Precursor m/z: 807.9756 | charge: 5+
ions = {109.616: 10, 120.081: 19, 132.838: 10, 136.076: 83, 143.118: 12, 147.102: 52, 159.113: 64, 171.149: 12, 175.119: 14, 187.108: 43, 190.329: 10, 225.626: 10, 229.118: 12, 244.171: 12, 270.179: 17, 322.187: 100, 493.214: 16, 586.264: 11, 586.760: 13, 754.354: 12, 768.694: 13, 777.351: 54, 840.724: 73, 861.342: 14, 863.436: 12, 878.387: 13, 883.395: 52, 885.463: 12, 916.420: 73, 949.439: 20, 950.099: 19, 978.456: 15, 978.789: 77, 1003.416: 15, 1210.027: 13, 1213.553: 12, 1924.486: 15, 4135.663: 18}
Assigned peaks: 175.12 is y1 +R; 322.19 is y2 +F; 777.35 is y7; 883.40 is y23 3+; 916.42 is y24 3+ +V; 949.44 is y25 3+ +V; 978.46 is y26 3+ +S; 1003.42 is b9; 493.21 is b9-H2O 2+; 586.26 is b11-H2O 2+; 159.11 is internal SV-CO; 187.11 is internal SV; 229.12 is internal VE; 120.08 is imm(F); 136.08 is imm(Y); 586.76 is b11-H2O 2+ isotope; 978.79 is y26 3+ isotope
Shortlist:
  SPHWGSTYSVSVVETDYDHYALLYSQGSKGPGEDFR at M+1	low, 55%
Neutral mass: 4034.842 Da (M+1 peak)

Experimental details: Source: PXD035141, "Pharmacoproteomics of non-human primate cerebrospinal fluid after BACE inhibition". Origin (species): Macaca mulatta. The sample: material: cerebrospinal fluid. Digested with trypsin. Tandem mass spectra were obtained on Q Exactive by means of HCD fragmentation.